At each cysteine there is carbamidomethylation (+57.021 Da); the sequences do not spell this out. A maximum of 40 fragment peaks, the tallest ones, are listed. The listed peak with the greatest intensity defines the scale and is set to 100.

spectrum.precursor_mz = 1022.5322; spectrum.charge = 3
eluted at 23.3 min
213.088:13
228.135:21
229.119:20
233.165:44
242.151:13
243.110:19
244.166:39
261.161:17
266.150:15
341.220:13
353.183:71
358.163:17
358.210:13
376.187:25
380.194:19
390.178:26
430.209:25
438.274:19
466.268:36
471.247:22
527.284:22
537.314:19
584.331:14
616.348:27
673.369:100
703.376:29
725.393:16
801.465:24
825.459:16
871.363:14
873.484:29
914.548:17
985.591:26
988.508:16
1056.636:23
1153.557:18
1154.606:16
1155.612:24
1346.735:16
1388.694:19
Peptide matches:
* LFDYDETIRPDTTLESLAALKPAFNPK (very likely)
Modifications: none
Chemical formula: C140H217N33O44
Mass error: -0.3 ppm
Order taken from the database: L1-F2, Y4-R9, P10-A18, P22-F24, P26-K27
Ions assigned:
213.088:13 (n/a)
228.135:21 (n/a)
229.119:20 (n/a)
233.165:44 (a2)
242.151:13 (n/a)
243.110:19 (n/a)
244.166:39 (y2)
261.161:17 (b2)
266.150:15 (n/a)
341.220:13 (n/a)
353.183:71 (n/a)
358.163:17 (n/a)
358.210:13 (y3)
376.187:25 (b3)
380.194:19 (n/a)
390.178:26 (n/a)
430.209:25 (internal-PAFN)
438.274:19 (n/a)
466.268:36 (n/a)
471.247:22 (n/a)
527.284:22 (n/a)
537.314:19 (n/a)
584.331:14 (n/a)
616.348:27 (n/a)
673.369:100 (y6)
703.376:29 (n/a)
725.393:16 (n/a)
801.465:24 (y7)
825.459:16 (n/a)
871.363:14 (n/a)
873.484:29 (n/a)
914.548:17 (y8)
985.591:26 (y9)
988.508:16 (n/a)
1056.636:23 (n/a)
1153.557:18 (b9)
1154.606:16 (n/a)
1155.612:24 (n/a)
1346.735:16 (n/a)
1388.694:19 (n/a)

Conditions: Proteolysis: trypsin. Instrument = Q Exactive; fragmentation = HCD.